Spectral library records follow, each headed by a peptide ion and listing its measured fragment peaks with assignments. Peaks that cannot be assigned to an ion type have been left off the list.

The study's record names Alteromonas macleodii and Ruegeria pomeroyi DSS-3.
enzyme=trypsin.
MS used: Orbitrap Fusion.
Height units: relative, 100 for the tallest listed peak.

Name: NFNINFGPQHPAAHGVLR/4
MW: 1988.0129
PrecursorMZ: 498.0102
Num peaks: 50
155.082 2 internal-GP
169.097 3 internal-PA
175.119 11 y1+
198.124 2 internal-PQ-CO
200.139 31 internal-NI-CO
226.118 12 internal-PQ
228.134 13 internal-NI
234.123 61 a2+
240.134 3 internal-PAA
244.108 3 b2-H2O+
245.092 17 b2-NH3+
262.118 30 b2+
266.125 2 internal-QH
271.176 2 y2-NH3+
283.140 3 internal-GPQ
288.202 3 y2+
291.179 8 y5++
319.140 2 internal-NFG
326.698 3 y6++
342.176 4 internal-NIN
359.134 4 b3-NH3+
362.215 2 y7++
363.177 6 internal-PQH
376.161 7 b3+
387.271 3 y3+
394.887 7 y11+++
410.742 25 y8++
413.894 8 y12+++
420.198 7 internal-GPQH
434.214 2 internal-QHPA
444.293 22 y4+
462.917 3 y13+++
479.272 14 y9++
489.249 3 b4+
533.285 3 internal-PAAHGV
534.791 5 y10-NH3++
581.351 12 y5+
591.827 14 y11++
620.339 26 y12++
652.388 11 y6+
693.871 12 y13++
723.425 11 y7+
742.380 7 y14-NH3++
750.893 15 y14++
803.454 3 y8-NH3+
820.478 100 y8+
957.537 15 y9+
1085.588 2 y10+
1182.648 3 y11+
1239.673 2 y12+
Est. probability: 0.99

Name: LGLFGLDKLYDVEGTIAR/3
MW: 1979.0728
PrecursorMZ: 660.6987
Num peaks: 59
157.134 3 internal-IA-CO
158.092 3 y1-NH3+
171.113 37 b2+
175.119 35 y1+
185.128 3 internal-IA
187.108 11 internal-DV-CO
201.123 9 internal-LD-CO
205.097 8 internal-FG
215.102 3 internal-DV
229.117 6 internal-LD
233.164 21 internal-LF-CO
244.129 34 internal-DK
246.156 23 y2+
261.159 6 internal-LF
279.097 7 internal-YD
284.197 39 b3+
286.139 7 internal-GLD
318.181 18 internal-GLF
342.215 3 y3-NH3+
357.214 10 internal-LDK
359.241 9 y3+
375.201 8 internal-GLFG
403.270 12 a4+
414.235 7 b8-NH3++
431.267 3 b4+
433.207 15 internal-FGLD
443.265 3 y4-NH3+
460.288 20 y4+
470.295 3 internal-LDKL
488.282 3 b5+
517.309 100 y5+
520.274 6 internal-DKLY
628.344 10 y6-H2O+
632.845 9 y11++
646.350 83 y6+
690.369 11 y12++
745.420 49 y7+
746.898 3 y13++
766.912 3 y14-NH3++
775.415 24 y14++
826.471 5 b8-H2O+
839.937 6 y15-H2O++
844.490 12 b8+
848.950 23 y15++
849.450 31 y15++ M+1
860.445 55 y8+
905.483 6 y16++
934.003 14 y17++
934.502 20 y17++ M+1
957.585 13 b9+
1005.498 3 y9-H2O+
1023.509 80 y9+
1118.570 3 y10-H2O+
1136.596 49 y10+
1235.670 11 b11+
1236.665 11 b11+ M+1
1264.700 10 y11+
1379.713 7 y12+
1380.712 8 y12+ M+1
Est. probability: 0.99

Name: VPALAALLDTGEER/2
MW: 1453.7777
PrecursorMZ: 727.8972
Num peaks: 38
157.133 9 internal-AL-CO
158.092 5 y1-NH3+
159.076 9 internal-TG
169.097 60 internal-PA
169.133 27 a2+
175.119 34 y1+
185.129 11 internal-AL
187.071 6 internal-GE
197.128 42 b2+
199.181 7 internal-LL-CO
227.175 4 internal-LL
256.166 14 internal-ALA
268.166 49 b3+
282.181 68 internal-PAL
287.135 4 y2-NH3+
304.161 20 y2+
327.203 4 internal-ALAA
353.218 41 internal-PALA
353.255 22 a4+
369.249 5 internal-LAAL
381.250 20 b4+
452.287 15 b5+
490.225 7 y4+
495.330 5 a6+
523.325 12 b6+
537.340 21 internal-PALAAL
591.273 73 y5+
636.408 5 b7+
678.361 10 y13++
706.299 42 y6+
801.379 4 y7-H2O+
819.383 65 y7+
932.468 59 y8+
1003.506 90 y9+
1074.542 100 y10+
1187.628 37 y11+
1258.666 49 y12+
1355.723 10 y13+
Est. probability: 0.99

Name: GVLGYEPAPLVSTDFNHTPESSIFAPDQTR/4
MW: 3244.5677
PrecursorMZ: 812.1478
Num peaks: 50
157.097 7 b2+
169.097 7 internal-PA
175.119 8 y1+
183.149 9 internal-PL-CO
185.091 2 internal-PD-CO
191.118 6 internal-FA-CO
193.097 6 internal-GY-CO
211.144 11 internal-PL
213.087 4 internal-PD
219.113 5 internal-FA
221.092 7 internal-GY
227.102 4 internal-EP
266.149 3 internal-PAP
270.181 6 b3+
276.168 3 y2+
293.112 5 internal-YE
308.656 36 y5++
310.212 6 internal-PLV
327.202 6 b4+
334.175 3 internal-LGY
341.146 3 internal-PDQ
344.174 6 y6++
350.134 4 internal-GYE
379.233 7 internal-PAPL
404.225 26 y3+
435.226 3 internal-SSIF
462.271 11 a5+
463.218 6 internal-LGYE
478.302 4 internal-PAPLV
490.267 9 b5+
519.251 12 y4+
591.314 7 a6+
599.276 5 y5-NH3+
601.295 3 b6-H2O+
616.304 100 y5+
619.309 10 b6+
670.314 3 y6-NH3+
687.341 36 y6+
787.397 8 b8+
834.409 71 y7+
890.928 3 b17-NH3++
891.423 4 b17-NH3++ M+1
947.493 5 y8+
1066.981 2 y19-NH3++
1075.486 3 y19++
1096.606 4 b11+
1125.026 2 y20++
1347.654 13 y12+
1448.702 3 y13+
1681.784 3 y15-H2O+
Est. probability: 0.99